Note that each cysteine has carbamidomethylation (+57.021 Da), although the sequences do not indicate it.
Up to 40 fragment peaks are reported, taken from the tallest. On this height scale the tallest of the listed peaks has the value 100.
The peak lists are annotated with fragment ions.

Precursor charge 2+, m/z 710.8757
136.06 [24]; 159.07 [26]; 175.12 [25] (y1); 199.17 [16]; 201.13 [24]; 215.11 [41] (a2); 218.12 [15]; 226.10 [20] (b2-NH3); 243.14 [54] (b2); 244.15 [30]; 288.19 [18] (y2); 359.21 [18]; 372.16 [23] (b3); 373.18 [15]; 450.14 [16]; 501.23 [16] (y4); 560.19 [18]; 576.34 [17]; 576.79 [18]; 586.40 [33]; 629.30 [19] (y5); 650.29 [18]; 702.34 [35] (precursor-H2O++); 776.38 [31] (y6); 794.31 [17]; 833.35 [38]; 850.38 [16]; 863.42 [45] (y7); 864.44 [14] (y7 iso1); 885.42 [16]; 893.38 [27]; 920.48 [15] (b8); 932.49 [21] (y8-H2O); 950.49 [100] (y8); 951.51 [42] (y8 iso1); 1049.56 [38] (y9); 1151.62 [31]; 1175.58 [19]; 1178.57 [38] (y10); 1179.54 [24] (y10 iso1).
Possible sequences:
1. LEEVSSFQNVLR 99%
Mods: none
Molecular formula: C62H101N17O21
Theoretical neutral mass: 1419.7358 Da
Mass error: +0.7 ppm
Intensity explained: 58%
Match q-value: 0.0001
Protein: Glycosyl transferase, family 2 (Tery_1492, Q115P5)
Location: 630-641

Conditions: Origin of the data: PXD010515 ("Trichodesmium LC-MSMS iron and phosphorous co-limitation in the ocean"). In terms of species, the sample is from Trichodesmium erythraeum IMS101. Experimental condition: strain: IMS101. The proteins underwent trypsin digestion. Instrument | Orbitrap Fusion. MS2 resolution: low (0.5 m/z tolerance).